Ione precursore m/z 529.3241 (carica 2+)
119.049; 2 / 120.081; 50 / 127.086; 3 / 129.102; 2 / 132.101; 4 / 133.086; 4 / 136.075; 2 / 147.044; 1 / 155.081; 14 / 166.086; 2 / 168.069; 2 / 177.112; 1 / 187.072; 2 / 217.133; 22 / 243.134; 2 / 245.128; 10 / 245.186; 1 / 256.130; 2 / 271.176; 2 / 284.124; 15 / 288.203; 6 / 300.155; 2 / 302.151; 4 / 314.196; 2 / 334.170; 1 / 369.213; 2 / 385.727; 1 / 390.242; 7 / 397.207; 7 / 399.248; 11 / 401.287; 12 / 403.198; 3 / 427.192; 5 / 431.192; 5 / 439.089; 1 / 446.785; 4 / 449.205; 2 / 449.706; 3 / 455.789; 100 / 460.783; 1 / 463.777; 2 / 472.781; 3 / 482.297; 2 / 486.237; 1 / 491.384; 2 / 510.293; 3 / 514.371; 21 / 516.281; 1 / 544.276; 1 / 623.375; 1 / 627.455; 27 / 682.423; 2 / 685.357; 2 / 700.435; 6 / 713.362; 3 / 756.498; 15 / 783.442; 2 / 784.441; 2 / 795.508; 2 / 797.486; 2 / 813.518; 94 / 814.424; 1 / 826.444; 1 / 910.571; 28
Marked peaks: 132.101 y_1 +L, 288.203 y_2 +R, 401.287 y_3 +L, 514.371 y_4 +L, 627.455 y_5 +L, 756.498 y_6 +E, 813.518 y_7 +G, 910.571 y_8 +P, 455.789 y_8++, 245.128 b_2 +FP, 302.151 b_3 +G, 431.192 b_4 +E, 544.276 b_5 +L, 463.777 b_8++ +LLR, 271.176 y_2-NH3, 795.508 y_7-H2O, 446.785 y_8-H2O++, 217.133 a_2, 403.198 a_4, 516.281 a_5, 127.086 internal PG-CO, 155.081 internal PG, 187.072 internal GE, 243.134 internal EL, 284.124 internal PGE, 300.155 internal GEL, 397.207 internal PGEL, 510.293 internal PGELL, 623.375 internal PGELLL, 120.081 immonium F
Rank 1: FPGELLLRL [very high, 99%]
PTMs: none
Mass error: +0.5 ppm
Share of listed intensity explained: 85%
Cleavages seen: 8 of 8
Source protein: Neutral amino acid transporter B(0) (SLC1A5, Q15758)
Protein's organism: Homo sapiens

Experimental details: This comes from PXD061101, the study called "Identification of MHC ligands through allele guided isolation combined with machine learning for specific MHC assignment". The sample comes from Homo sapiens. The sample: strain: LP-1; material: cell line MHC class I immunopeptides; extract: 35% acetonitrile C18 elution. Was there a digestion step? No, the peptides were measured without protease treatment. Measured on Q Exactive (HCD).